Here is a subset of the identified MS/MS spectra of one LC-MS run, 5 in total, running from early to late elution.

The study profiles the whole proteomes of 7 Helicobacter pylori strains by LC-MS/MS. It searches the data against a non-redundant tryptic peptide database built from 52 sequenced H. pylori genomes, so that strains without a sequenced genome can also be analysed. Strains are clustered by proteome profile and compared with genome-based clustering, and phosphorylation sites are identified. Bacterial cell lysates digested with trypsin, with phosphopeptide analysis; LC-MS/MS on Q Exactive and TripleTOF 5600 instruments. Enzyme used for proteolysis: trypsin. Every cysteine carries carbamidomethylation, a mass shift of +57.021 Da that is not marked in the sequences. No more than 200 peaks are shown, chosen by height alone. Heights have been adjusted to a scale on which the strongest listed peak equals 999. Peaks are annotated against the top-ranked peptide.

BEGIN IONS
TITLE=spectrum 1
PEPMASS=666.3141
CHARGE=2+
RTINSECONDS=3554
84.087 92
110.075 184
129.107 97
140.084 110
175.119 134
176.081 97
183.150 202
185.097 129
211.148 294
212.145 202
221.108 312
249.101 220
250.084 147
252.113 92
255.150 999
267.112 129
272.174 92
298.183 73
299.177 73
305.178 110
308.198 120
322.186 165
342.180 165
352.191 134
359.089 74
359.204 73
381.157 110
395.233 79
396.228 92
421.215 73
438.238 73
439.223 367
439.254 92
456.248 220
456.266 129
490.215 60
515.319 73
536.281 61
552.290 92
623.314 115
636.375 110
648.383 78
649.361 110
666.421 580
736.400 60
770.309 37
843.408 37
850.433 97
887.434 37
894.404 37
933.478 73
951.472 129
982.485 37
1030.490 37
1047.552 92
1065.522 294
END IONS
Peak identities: 175.119 [y1 +R], 322.186 [y2 +F], 623.314 [y5 +ATE], 736.400 [y6 +I], 850.433 [y7 +N], 951.472 [y8 +T], 1065.522 [y9 +N], 267.112 [b2 +EH], 381.157 [b3 +N], 933.478 [y8-18], 249.101 [b2-18]
Putative IDs:
  EHNTNIATEFR (confident)

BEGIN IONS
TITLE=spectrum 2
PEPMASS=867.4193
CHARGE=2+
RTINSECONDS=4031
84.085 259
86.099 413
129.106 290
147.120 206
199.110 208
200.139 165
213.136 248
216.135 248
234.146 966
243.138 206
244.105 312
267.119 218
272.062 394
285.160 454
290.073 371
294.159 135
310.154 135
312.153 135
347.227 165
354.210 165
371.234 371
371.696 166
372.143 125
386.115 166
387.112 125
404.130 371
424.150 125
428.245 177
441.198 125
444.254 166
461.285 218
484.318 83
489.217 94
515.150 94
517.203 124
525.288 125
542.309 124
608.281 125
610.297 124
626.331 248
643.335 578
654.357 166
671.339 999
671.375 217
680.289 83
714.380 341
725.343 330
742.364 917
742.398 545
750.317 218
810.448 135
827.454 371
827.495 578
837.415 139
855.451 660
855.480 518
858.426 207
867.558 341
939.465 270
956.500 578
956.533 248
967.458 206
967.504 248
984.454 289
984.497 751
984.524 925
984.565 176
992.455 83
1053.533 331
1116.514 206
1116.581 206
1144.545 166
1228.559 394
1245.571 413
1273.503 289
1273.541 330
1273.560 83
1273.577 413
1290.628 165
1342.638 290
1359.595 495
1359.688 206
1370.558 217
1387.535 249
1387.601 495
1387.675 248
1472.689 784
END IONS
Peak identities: 234.146 [y2 +SK], 347.227 [y3 +I], 992.455 [y8], 371.234 [b3 +RTI], 542.309 [b5 +GN], 671.339 [b6 +E], 742.398 [b7 +A], 371.696 [b7^2+], 855.480 [b8 +L], 428.245 [b8^2+], 984.524 [b9 +E], 1144.545 [b10 +C], 1273.577 [b11 +E], 1387.601 [b12 +N], 216.135 [y2-18], 444.254 [y4-17], 354.210 [b3-17], 525.288 [b5-17], 967.504 [b9-17], 858.426 [p-18^2+], 86.099 [L/I immonium]
Putative IDs:
  RTIGNEALECENISK (confident)

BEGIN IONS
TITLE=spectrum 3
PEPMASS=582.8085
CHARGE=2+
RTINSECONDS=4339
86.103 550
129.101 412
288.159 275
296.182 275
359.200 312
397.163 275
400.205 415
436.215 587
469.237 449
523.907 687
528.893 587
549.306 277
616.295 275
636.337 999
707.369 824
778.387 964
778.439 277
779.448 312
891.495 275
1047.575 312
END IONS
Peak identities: 436.215 [y4], 549.306 [y5 +I], 636.337 [y6 +S], 707.369 [y7 +A], 891.495 [y9 +IA], 288.159 [int(SSI)]
Putative IDs:
  VSSIAASISSSR (probable)

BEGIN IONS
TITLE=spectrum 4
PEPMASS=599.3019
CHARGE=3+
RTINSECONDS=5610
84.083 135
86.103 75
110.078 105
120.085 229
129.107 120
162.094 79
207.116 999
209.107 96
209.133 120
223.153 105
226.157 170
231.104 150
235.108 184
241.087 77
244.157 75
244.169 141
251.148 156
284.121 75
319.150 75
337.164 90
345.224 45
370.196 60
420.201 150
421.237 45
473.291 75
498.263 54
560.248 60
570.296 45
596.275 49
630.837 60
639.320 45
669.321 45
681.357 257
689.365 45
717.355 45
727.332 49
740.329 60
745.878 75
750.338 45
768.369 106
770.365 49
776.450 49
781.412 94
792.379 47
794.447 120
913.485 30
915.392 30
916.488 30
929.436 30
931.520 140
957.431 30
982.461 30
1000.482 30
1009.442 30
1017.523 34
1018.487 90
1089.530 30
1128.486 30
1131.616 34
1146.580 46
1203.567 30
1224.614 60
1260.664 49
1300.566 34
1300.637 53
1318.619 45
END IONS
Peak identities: 244.169 [y2 +PK], 681.357 [y6], 794.447 [y7 +L], 931.520 [y8 +H], 1131.616 [y10 +SL], 1260.664 [y11 +E], 630.837 [y11^2+], 745.878 [y13^2+ +TE], 781.412 [y14^2+ +A], 235.108 [b2 +SF], 776.450 [y7-18], 913.485 [y8-18], 717.355 [b13-18^2+], 768.369 [b14-17^2+], 207.116 [a2], 223.153 [int(LH-28)], 251.148 [int(LH)]
Putative IDs:
  SFATEESLHLHAQTPK (confident)

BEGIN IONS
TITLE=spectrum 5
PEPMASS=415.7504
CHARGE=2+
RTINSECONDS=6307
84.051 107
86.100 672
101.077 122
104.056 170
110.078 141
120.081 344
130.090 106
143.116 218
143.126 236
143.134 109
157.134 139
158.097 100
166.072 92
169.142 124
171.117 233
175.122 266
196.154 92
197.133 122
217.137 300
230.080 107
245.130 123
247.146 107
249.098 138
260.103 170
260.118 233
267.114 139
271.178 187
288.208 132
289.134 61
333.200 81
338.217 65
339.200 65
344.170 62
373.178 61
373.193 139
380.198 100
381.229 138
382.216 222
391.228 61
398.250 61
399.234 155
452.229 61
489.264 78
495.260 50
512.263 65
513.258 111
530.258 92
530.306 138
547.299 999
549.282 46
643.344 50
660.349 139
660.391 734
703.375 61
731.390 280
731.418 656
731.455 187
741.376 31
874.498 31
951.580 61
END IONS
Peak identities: 175.122 [y1 +R], 288.208 [y2 +L], 547.299 [y4 +MQ], 660.391 [y5 +I], 731.418 [y6 +A], 171.117 [b2 +VA], 271.178 [y2-17], 399.234 [y3-17], 143.116 [a2], 373.193 [int(IMQ)], 104.056 [M immonium]
Putative IDs:
  VAIMQLR (confident)